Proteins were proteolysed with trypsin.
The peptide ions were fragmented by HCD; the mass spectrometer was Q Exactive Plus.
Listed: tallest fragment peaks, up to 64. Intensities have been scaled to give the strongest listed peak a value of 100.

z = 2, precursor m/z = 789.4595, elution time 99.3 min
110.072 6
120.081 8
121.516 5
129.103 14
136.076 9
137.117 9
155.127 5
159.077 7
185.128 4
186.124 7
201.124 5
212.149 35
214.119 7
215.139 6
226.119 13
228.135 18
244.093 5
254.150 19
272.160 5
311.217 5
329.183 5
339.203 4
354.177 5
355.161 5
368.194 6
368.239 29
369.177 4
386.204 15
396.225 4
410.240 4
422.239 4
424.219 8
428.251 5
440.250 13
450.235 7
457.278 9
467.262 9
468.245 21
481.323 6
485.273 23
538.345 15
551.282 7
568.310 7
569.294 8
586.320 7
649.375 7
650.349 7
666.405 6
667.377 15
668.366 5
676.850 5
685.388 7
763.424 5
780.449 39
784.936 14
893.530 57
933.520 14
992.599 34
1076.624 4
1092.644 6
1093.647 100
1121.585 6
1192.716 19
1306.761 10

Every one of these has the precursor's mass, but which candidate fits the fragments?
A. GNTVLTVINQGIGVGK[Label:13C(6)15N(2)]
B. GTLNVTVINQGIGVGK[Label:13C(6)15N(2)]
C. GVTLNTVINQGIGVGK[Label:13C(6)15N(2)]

Candidate B. Matched b and y fragment ions: 14 for A, 19 for B and 14 for C.

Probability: 99%
Marked peaks: 137.117 (y1-H2O) | 155.127 (y1) | 159.077 (b2) | 186.124 (NV-CO internal) | 201.124 (VT internal) | 212.149 (y2) | 214.119 (NV internal) | 215.139 (TL internal) | 228.135 (LN internal) | 254.150 (b3-H2O) | 272.160 (b3) | 311.217 (y3) | 329.183 (TLN internal) | 368.194 (b4-H2O) | 368.239 (y4) | 369.177 (b4-NH3) | 386.204 (b4) | 428.251 (TLNV internal) | 457.278 (a5) | 467.262 (b5-H2O) | 468.245 (b5-NH3) | 481.323 (y5) | 485.273 (b5) | 538.345 (y6) | 568.310 (b6-H2O) | 569.294 (b6-NH3) | 586.320 (b6) | 649.375 (y7-NH3) | 666.405 (y7) | 667.377 (b7-H2O) | 668.366 (b7-NH3) | 685.388 (b7) | 763.424 (y8-NH3) | 780.449 (y8) | 893.530 (y9) | 992.599 (y10) | 1076.624 (y11-NH3) | 1093.647 (y11) | 1192.716 (y12) | 1306.761 (y13)